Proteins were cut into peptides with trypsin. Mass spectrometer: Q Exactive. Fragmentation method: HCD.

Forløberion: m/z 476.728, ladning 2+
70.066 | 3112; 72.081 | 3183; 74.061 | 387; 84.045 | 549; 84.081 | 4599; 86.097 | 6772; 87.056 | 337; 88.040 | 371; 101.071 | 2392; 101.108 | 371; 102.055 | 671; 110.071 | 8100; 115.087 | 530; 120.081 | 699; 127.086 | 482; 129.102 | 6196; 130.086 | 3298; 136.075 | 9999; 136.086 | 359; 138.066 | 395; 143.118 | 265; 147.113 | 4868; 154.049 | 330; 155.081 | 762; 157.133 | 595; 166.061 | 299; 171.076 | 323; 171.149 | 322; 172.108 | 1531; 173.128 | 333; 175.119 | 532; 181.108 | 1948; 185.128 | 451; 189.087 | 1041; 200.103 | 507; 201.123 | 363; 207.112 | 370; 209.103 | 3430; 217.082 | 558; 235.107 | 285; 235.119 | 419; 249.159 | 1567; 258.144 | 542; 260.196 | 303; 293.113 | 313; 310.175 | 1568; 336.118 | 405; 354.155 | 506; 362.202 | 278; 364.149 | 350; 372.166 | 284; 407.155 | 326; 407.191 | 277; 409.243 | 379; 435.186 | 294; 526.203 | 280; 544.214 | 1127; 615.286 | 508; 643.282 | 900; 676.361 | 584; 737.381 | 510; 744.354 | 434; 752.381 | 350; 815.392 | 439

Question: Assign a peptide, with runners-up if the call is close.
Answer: HAYGDVYK (prob. 0.99)

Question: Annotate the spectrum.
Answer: V immonium 72.081, K-NH3 immonium 84.081, D immonium 88.040, K immonium 101.108, H immonium 110.071, y1-H2O 129.102, y1-NH3 130.086, Y immonium 136.075, y1 147.113, a2 181.108, internal AY-CO 207.112, b2 209.103, internal AY 235.107, y2 310.175, internal YGD 336.118, b3-H2O 354.155, b3 372.166, internal AYGD 407.155, y3 409.243, internal YGDV 435.186, b5-H2O 526.203, b5 544.214, a6 615.286, b6 643.282, y6 744.354, y7 815.392

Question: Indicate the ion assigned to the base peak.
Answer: The ion observed at m/z 136.075 is Y immonium. It represents the immonium ion of tyrosine.

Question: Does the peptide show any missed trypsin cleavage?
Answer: Missed cleavages: none.

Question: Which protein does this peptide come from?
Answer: Isocitrate dehydrogenase [NADP] (Cthe_0285, A3DC45, Acetivibrio thermocellus), residues 133 to 140.